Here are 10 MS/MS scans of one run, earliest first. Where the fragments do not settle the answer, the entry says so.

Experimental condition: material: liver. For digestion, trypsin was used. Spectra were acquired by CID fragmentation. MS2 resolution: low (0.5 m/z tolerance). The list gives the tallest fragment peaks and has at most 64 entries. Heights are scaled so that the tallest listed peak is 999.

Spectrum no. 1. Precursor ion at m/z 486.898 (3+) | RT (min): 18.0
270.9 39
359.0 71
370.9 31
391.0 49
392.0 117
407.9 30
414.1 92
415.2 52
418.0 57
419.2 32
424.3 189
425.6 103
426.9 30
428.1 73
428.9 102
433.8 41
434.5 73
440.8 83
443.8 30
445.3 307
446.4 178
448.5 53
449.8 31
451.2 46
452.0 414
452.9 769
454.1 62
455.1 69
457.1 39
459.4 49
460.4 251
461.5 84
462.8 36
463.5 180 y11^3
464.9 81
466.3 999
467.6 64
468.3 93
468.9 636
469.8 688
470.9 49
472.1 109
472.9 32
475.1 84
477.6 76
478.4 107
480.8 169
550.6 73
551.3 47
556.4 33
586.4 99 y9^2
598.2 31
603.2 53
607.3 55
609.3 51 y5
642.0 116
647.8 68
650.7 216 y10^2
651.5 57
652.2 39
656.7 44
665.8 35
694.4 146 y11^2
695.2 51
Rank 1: ASEAH(cam)C(cam)HYVTVK
Certainty: low
Other contenders: ASEAHC(cam)H(cam)YVTVK, very low
These differ only in where the modification sits.

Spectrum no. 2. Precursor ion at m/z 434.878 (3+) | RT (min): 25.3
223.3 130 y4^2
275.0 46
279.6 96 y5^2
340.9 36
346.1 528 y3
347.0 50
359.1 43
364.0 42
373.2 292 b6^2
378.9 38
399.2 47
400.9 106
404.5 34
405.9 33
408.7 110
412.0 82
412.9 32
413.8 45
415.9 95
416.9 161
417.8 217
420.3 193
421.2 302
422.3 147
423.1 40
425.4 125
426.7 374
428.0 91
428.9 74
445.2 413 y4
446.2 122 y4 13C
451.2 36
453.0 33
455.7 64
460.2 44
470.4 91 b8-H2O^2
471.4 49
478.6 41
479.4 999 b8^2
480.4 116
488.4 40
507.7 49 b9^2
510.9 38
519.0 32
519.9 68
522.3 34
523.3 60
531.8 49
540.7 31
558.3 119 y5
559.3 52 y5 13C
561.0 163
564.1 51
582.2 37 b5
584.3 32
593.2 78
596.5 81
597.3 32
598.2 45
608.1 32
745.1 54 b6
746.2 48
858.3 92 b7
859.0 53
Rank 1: (cam)-SHGQDYLVGNR
Certainty: very low
Other contenders: SH(cam)GQDYLVGNR, very low; SHGQD(cam)YLVGNR, very low
These differ only in where the modification sits.

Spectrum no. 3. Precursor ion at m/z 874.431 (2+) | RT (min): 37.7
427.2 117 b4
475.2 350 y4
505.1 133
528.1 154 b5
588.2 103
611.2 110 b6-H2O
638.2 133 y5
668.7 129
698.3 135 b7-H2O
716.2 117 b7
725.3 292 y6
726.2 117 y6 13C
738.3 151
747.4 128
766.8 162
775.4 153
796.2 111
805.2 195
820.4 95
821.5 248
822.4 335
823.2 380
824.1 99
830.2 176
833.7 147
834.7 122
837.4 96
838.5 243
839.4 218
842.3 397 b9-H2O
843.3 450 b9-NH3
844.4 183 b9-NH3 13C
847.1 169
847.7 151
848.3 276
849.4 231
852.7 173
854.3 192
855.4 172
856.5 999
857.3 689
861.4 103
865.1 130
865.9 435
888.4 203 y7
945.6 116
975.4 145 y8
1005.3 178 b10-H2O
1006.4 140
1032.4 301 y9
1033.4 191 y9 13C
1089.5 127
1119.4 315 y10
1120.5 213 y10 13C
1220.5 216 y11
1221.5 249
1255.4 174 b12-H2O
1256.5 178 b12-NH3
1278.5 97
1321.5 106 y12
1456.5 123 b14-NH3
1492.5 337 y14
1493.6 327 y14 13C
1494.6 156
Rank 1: (cam)-VVGNTTSGSYSYSIQK
Certainty: moderate

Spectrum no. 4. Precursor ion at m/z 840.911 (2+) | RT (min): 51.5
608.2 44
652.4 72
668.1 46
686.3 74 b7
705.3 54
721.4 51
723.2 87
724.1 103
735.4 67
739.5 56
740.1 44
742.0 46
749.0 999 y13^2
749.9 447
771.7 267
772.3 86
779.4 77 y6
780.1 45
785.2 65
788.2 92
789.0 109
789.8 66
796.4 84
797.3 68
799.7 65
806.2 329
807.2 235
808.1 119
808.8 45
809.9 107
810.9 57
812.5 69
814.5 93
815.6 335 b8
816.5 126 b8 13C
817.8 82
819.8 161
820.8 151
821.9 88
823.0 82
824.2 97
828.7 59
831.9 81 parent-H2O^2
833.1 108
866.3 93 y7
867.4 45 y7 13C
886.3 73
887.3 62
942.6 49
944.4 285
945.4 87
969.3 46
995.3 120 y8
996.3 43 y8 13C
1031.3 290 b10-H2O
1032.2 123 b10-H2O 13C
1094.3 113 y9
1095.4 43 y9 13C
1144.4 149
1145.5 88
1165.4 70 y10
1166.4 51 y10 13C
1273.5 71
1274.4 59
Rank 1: IAPSFAVESM(ox)E(cam)DALK
Certainty: very low
Other contenders: IAPSFAVESM(ox)ED(cam)ALK, very low
These differ only in where the modification sits.

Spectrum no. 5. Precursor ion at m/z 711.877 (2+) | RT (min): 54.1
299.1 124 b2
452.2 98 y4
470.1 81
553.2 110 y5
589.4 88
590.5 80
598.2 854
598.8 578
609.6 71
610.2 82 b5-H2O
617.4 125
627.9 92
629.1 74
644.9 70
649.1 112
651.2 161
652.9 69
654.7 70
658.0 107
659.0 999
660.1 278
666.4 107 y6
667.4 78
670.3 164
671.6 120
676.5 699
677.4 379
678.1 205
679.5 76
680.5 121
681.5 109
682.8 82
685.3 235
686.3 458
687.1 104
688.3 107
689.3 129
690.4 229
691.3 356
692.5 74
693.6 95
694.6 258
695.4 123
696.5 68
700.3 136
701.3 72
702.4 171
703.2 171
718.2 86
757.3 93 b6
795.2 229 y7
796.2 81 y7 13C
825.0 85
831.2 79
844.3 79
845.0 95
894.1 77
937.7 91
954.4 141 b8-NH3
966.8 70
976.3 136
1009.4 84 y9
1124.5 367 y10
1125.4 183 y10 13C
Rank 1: (cam)-IQDTIEITGTFK
Certainty: very low

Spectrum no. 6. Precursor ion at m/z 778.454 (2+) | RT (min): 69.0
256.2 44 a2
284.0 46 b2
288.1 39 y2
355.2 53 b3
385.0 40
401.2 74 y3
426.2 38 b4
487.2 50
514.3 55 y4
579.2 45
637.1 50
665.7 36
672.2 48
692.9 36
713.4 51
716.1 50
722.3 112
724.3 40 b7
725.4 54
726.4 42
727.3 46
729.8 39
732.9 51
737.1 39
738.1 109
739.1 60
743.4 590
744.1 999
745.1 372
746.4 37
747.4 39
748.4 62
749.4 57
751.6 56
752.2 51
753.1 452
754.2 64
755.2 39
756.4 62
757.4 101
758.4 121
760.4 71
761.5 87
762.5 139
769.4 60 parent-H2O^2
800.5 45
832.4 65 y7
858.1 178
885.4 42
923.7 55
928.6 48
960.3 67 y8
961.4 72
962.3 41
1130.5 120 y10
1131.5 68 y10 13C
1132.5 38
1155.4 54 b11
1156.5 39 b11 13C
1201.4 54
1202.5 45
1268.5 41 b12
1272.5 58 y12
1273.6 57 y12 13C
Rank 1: (cam)-LLAAGLQC(cam)SALLLR
Certainty: very low

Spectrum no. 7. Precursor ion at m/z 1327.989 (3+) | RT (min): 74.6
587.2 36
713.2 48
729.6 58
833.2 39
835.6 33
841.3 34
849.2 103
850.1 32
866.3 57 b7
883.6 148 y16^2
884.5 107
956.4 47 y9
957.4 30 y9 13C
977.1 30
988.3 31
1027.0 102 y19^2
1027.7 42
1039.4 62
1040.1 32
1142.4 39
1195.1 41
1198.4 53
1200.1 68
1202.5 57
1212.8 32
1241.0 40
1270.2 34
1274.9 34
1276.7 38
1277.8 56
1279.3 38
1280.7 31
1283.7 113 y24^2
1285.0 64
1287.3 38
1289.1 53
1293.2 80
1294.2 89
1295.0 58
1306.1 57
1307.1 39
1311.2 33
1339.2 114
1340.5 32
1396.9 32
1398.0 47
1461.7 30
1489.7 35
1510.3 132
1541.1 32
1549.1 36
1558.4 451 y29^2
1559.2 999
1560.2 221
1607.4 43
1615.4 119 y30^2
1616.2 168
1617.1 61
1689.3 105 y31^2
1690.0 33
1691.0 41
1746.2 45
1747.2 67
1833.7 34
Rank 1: VYNLDFNPPQVQGIDDITGEPLVQQEDDKPEAVAAR via the M+1 peak
Certainty: moderate
Other contenders: VYNLDFNPPQVQ(deam)GIDDITGEPLVQQEDDKPEAVAAR, very low

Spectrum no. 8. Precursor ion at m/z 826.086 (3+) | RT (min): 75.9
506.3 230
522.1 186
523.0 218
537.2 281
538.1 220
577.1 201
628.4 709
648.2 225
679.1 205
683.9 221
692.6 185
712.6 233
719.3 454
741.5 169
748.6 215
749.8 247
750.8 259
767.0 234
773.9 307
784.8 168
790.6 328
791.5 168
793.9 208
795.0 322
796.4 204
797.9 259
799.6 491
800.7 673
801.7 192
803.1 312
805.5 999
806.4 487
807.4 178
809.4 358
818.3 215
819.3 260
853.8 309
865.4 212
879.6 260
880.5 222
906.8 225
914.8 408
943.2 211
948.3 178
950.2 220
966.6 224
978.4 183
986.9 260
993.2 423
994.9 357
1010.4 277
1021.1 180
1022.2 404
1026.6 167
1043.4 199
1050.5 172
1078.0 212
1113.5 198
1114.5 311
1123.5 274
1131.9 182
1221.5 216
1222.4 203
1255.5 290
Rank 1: no confident match

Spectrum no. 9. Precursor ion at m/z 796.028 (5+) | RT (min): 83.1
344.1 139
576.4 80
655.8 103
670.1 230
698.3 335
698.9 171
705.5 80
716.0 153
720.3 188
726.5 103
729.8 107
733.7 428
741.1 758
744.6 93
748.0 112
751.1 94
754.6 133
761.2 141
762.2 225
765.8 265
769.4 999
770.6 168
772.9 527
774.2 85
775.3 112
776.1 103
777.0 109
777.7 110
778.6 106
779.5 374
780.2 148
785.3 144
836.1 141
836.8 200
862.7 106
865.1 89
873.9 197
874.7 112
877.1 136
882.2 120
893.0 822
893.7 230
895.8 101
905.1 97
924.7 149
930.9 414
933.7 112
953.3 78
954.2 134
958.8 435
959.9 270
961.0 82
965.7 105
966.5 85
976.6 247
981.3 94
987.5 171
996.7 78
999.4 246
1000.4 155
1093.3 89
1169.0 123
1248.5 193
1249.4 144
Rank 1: no reliable match

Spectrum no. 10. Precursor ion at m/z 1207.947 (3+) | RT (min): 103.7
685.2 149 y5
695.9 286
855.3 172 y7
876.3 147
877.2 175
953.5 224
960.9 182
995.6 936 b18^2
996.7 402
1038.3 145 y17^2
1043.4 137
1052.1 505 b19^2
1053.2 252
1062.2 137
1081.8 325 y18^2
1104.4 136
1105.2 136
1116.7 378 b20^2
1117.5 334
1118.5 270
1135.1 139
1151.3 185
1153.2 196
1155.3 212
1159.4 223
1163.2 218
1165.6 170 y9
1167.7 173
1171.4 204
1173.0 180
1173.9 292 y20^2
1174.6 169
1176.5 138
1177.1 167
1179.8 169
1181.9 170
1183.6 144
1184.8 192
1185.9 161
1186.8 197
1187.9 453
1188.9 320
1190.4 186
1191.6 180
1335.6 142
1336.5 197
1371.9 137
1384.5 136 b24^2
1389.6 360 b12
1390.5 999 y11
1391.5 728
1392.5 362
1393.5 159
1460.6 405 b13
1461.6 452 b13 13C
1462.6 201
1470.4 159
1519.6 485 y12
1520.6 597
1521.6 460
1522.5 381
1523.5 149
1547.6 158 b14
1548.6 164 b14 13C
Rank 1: LDAAIENIEH(cam)LLASENQAIEPQYFGLSYLFR
Certainty: very low
Other contenders: (cam)-LDAAIENIEHLLASENQAIEPQYFGLSYLFR, very low; LDAAIENIE(cam)HLLASENQAIEPQYFGLSYLFR, very low
These differ only in where the modification sits.